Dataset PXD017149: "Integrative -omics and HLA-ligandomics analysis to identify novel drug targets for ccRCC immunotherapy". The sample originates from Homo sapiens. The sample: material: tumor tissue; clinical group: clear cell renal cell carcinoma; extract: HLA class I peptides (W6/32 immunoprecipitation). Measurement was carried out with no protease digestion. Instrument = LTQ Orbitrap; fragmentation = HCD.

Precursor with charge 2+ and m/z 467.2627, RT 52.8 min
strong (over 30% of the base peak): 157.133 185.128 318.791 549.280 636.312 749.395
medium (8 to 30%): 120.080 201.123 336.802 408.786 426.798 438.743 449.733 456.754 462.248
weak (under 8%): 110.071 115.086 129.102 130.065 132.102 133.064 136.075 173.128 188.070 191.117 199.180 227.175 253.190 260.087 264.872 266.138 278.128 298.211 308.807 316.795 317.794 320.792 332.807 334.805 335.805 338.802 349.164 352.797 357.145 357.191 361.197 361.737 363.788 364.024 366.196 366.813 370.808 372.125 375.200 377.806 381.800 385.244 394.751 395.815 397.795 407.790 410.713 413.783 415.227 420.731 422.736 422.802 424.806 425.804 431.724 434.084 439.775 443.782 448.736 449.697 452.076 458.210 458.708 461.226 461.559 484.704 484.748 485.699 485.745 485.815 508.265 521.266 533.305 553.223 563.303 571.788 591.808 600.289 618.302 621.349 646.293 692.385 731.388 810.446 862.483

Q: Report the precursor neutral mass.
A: Take the m/z, subtract 1.00728, multiply what remains by 2, and you get 932.511 Da.

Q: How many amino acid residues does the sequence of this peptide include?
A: The peptide has 9 residues.

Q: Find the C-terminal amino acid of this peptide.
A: C, cysteine.

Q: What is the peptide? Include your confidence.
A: ALLSSLARC [0.99]

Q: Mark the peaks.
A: 157.133 -> a2, 173.128 -> int LS-CO, 185.128 -> b2, 199.180 -> int LL-CO, 201.123 -> int LS, 227.175 -> int LL, 266.138 -> y5-H2O++, 278.128 -> y2, 298.211 -> b3, 349.164 -> y3, 366.196 -> y7-H2O++, 375.200 -> y7++, 385.244 -> b4, 422.736 -> y8-H2O++, 462.248 -> y4, 549.280 -> y5, 618.302 -> y6-H2O, 636.312 -> y6, 731.388 -> y7-H2O, 749.395 -> y7, 862.483 -> y8

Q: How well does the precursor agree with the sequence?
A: Compared with the calculated m/z (467.2629), the error amounts to -0.5 ppm.

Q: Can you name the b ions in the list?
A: b2, b3 and b4.

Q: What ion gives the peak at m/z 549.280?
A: The peak at m/z 549.280 belongs to y5, i.e. the last 5 residues (SLARC), charge 1+.

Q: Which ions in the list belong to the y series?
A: y2, y3, y4, y5, y6, y7 and y8.